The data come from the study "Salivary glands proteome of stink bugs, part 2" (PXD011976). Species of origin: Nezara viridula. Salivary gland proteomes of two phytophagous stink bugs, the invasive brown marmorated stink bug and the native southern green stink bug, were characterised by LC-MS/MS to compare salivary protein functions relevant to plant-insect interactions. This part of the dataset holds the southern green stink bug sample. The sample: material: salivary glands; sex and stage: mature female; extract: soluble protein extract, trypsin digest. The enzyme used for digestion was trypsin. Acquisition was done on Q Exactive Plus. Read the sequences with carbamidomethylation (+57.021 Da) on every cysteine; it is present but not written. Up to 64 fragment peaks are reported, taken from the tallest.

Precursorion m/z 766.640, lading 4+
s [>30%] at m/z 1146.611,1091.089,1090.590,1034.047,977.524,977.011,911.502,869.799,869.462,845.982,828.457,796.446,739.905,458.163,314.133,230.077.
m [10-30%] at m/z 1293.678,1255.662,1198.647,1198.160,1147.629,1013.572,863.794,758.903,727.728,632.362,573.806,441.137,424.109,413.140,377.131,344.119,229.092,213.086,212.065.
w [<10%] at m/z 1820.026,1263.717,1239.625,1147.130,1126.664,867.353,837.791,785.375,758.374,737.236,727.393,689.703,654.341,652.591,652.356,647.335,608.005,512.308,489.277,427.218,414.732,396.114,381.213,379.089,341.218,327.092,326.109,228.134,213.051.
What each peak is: y(4)+ = 489.277 | y(7)+ +PLE = 828.457 | y(7)++ = 414.732 | y(9)+ +GK = 1013.572 | y(10)+ +L = 1126.664 | y(11)+ +H = 1263.717 | y(11)++ = 632.362 | y(13)++ +SQ = 739.905 | y(14)++ +L = 796.446 | y(15)++ +V = 845.982 | y(16)++ +M = 911.502 | y(16)+++ = 608.005 | y(18)++ +NM = 1034.047 | y(18)+++ = 689.703 | y(19)++ +L = 1090.590 | y(19)+++ = 727.393 | y(20)++ +L = 1147.130 | y(23)+++ +PDT = 869.462 | b(2)+ +DN = 230.077 | b(3)+ +N = 344.119 | b(4)+ +N = 458.163 | b(2)-H2O+ = 212.065 | b(2)-NH3+ = 213.051 | b(3)-H2O+ = 326.109 | b(3)-NH3+ = 327.092 | b(4)-NH3+ = 441.137 | b(8)-NH3+ = 867.353 | internal PD = 213.086 | internal LN = 228.134 | internal NN = 229.092 | internal PDT = 314.133 | internal LLN = 341.218 | internal NMM = 377.131 | internal PDTL = 427.218 | internal PDTLLN = 654.341 | y(19)+++ isotope = 727.728 | y(23)+++ isotope = 869.799 | y(19)++ isotope = 1091.089 | y(20)++ isotope = 1147.629
Proposed peptide: DNNNPDTLLNMMVLSQHLGKPLEVTNR
Est. probability: 99%
Mods: none | Calculated mass: 3062.5277 Da | Explained intensity: 74% | Bonds covered: 15 of 26 | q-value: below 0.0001 | Source protein: Coatomer subunit epsilon (NEZAVI_LOCUS15253, A0A9P0HRA5) | Residues: 238-264 | Neutral mass: 3062.531 Da